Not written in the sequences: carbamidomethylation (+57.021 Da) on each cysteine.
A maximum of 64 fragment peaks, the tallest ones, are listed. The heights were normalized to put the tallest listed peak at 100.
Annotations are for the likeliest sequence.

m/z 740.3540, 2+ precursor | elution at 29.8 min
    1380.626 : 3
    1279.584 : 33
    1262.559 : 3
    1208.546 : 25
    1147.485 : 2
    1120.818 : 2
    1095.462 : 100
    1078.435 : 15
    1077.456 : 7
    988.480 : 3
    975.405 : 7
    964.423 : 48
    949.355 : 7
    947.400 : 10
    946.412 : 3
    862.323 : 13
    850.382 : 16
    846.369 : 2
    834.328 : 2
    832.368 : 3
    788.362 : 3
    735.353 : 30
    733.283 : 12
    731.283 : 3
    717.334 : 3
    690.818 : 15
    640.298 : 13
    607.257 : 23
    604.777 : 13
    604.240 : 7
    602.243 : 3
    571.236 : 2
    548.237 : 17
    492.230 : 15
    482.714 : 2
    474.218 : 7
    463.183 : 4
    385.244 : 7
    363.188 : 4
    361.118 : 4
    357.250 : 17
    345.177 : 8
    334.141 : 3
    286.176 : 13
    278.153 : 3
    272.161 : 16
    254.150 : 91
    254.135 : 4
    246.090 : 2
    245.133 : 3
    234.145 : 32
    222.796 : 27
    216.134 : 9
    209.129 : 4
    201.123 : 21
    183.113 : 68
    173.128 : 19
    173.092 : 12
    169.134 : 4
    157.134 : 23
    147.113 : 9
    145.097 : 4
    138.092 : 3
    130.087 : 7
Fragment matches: [(147.113, "y1"), (234.145, "y2"), (363.188, "y3"), (492.230, "y4"), (607.257, "y5"), (735.353, "y6"), (850.382, "y7"), (964.423, "y8"), (482.714, "y8++"), (1095.462, "y9"), (548.237, "y9++"), (1208.546, "y10"), (604.777, "y10++"), (1279.584, "y11"), (640.298, "y11++"), (1380.626, "y12"), (690.818, "y12++"), (201.123, "b2"), (272.161, "b3"), (385.244, "b4"), (988.480, "b9"), (130.087, "y1-NH3"), (216.134, "y2-H2O"), (345.177, "y3-H2O"), (474.218, "y4-H2O"), (832.368, "y7-H2O"), (946.412, "y8-H2O"), (947.400, "y8-NH3"), (1077.456, "y9-H2O"), (1078.435, "y9-NH3"), (1262.559, "y11-NH3"), (183.113, "b2-H2O"), (254.150, "b3-H2O"), (173.128, "a2"), (357.250, "a4"), (145.097, "int TA-CO"), (173.092, "int TA"), (245.133, "int IM"), (246.090, "int MN"), (286.176, "int TAI"), (361.118, "int MND")]
Top candidate: VTAIMNDKDEESK
Confidence in the match: 0.99
Formula: C60H102N16O25S; Monoisotopic mass: 1478.6923 Da; Error: +0.8 ppm; Explained intensity: 84%; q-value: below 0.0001; Neutral mass: 1478.693 Da

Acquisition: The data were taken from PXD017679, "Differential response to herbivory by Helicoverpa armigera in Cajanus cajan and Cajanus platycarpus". Sample: Cajanus cajan. Experimental condition: material: leaf. Proteins were digested with trypsin. The instrument in this experiment was Q Exactive HF.